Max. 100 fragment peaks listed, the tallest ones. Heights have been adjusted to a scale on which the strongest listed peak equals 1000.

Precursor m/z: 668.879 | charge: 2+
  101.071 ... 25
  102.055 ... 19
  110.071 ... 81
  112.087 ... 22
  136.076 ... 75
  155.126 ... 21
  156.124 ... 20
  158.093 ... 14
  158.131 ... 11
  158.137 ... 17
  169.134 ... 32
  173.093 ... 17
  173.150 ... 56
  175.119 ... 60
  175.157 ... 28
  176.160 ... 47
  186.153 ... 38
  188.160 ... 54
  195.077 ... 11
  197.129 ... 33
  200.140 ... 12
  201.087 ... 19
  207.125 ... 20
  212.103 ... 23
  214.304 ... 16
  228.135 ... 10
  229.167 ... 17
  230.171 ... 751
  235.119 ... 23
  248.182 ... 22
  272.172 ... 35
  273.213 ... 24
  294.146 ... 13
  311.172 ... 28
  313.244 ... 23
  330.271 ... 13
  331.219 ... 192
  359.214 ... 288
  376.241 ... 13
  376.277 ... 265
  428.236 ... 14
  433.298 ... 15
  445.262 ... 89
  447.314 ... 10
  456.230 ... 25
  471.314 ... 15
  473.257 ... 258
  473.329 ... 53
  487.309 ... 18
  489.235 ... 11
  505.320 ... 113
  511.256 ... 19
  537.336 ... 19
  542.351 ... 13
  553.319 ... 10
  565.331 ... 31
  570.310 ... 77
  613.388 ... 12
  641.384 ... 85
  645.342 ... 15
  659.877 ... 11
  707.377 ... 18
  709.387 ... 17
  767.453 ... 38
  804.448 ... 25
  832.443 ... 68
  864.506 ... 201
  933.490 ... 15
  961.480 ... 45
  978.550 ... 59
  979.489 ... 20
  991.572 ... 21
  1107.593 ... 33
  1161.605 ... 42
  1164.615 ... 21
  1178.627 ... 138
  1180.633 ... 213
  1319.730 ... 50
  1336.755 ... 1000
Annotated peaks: immonium E = 102.055; immonium Y = 136.076; cleaved tag = 230.171; internal NPV = 311.172; a1 = 331.219; b1 = 359.214; y1 = 376.277; a2 = 445.262; b2-NH3 = 456.230; b2 = 473.257; y2-H2O = 487.309; internal PVYE = 489.235; y2 = 505.320; b3 = 570.310; precursor-H2O++ = 659.877; y4 = 767.453; a5 = 804.448; b5 = 832.443; y5 = 864.506; a6 = 933.490; b6 = 961.480; y6 = 978.550; precursor = 1336.755
Rank 1: [TMT6plex]-ENPVYEK[TMT6plex], fairly confident, 95%
Molecular formula: C55[13C]8H99N11[15N]2O18; Theoretical neutral mass: 1335.7440 Da; Share of listed intensity explained: 68%; Bond coverage: 5 of 6; Protein: Large ribosomal subunit protein uL18 (RPL5, P46777); Protein positions: 249-255; Taxon: Homo sapiens; Observed mass: 1335.743 Da; Residues the ladder does not order: V4-Y5

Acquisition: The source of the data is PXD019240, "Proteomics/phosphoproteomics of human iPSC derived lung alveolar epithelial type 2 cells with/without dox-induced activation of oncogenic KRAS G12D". The sample comes from Homo sapiens. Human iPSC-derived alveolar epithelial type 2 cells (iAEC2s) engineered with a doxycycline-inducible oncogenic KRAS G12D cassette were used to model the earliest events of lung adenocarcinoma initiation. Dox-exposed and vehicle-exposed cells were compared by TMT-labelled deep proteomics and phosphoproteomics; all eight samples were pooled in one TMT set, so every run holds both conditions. Recorded for this sample: strain: iPSC line with NKX2-1 GFP and SFTPC tdTomato reporters; material: iPSC-derived alveolar epithelial type 2 cells; genotype: doxycycline-inducible KRAS G12D in AAVS1; extract: whole proteome; tmt mix: doxycycline vs vehicle. Proteins were digested with trypsin. Tandem mass spectra were obtained on Q Exactive HF-X. Processing: isotope clusters collapsed and converted to charge 1; other peaks left as measured.